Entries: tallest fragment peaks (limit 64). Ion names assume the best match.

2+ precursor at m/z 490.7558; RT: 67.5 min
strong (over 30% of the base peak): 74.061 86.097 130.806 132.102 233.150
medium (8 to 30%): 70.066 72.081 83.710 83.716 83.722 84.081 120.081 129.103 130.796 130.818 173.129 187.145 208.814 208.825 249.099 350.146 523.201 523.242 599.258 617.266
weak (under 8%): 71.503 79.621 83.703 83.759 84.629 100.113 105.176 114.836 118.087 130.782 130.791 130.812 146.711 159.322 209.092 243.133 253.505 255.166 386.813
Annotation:
86.097	immonium L/I
74.061	immonium T
233.150	y2
132.102	y1
350.146	b3
617.266	b6-H2O
70.066	immonium P
249.099	b2
Assignment: [Gln->pyro-Glu]-QHTPTSITL, 0.95
PTMs: cyclisation to pyroglutamate on the N-terminus; Molecular formula: C43H69N11O15; Theoretical neutral mass: 979.4975 Da; Error: -0.4 ppm; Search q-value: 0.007; Observed mass: 979.497 Da; Residues the ladder does not order: Q1-H2, P4-I7

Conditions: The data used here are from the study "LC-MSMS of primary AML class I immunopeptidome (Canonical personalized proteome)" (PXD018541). Source species: Homo sapiens. Conditions of this sample: material: leukemic blasts; clinical group: acute myeloid leukemia; extract: MHC class I peptides. Prep note: protease digestion skipped. These spectra were measured on Q Exactive HF.